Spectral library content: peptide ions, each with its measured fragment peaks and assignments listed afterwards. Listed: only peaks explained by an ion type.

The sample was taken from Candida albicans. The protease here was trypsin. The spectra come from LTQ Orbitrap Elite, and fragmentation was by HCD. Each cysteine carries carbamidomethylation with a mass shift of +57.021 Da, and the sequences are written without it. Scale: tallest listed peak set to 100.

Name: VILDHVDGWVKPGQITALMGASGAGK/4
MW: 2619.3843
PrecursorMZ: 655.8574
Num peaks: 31
101.072 18 immonium Q
104.054 37 immonium M
110.072 32 immonium H
129.103 52 y_1-H2O
130.087 15 y_1-NH3
147.114 34 y_1
159.092 18 immonium W
185.166 69 a_2
186.124 12 y_2-H2O
187.145 16 int(IT-CO)
197.130 11 int(IT-H2O)
204.136 32 y_2
213.161 32 b_2
215.140 18 int(IT)
275.173 15 y_3
283.142 50 int(PGQ)
332.196 24 y_4
396.228 17 int(PGQI)
411.236 12 int(KPGQ)
419.228 29 y_5
490.267 15 y_6
547.287 100 y_7
578.336 11 b_5
678.324 65 y_8
791.415 21 y_9
792.422 22 b_7
849.453 11 b_8
862.450 15 y_10
915.501 19 b_17++
1035.536 25 b_9
1134.603 28 b_10
Estimated confidence: secure, 99%

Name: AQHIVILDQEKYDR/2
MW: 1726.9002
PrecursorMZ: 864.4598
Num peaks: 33
101.072 4 immonium Q
110.072 61 immonium H
136.077 6 immonium Y
175.120 24 y_1
183.077 5 b_2-NH3
200.104 7 b_2
213.161 3 int(IV)
223.157 28 int(HI-CO)
251.152 25 int(HI)
319.153 20 b_3-H2O
320.138 4 b_3-NH3
337.164 100 b_3
350.220 10 int(HIV)
422.253 12 a_4
450.248 40 b_4
453.212 5 y_3
463.306 4 int(HIVI)
478.278 4 int(QHIV)
521.326 3 a_5
549.318 24 b_5
581.309 8 y_4
662.402 8 b_6
764.914 19 y_12++
820.426 4 y_13-NH3++
821.378 4 y_6-NH3
838.410 20 y_6
935.425 5 y_7-H2O
953.437 17 y_7
1066.523 29 y_8
1179.609 39 y_9
1278.678 71 y_10
1391.763 24 y_11
1528.828 6 y_12
Estimated confidence: secure, 99%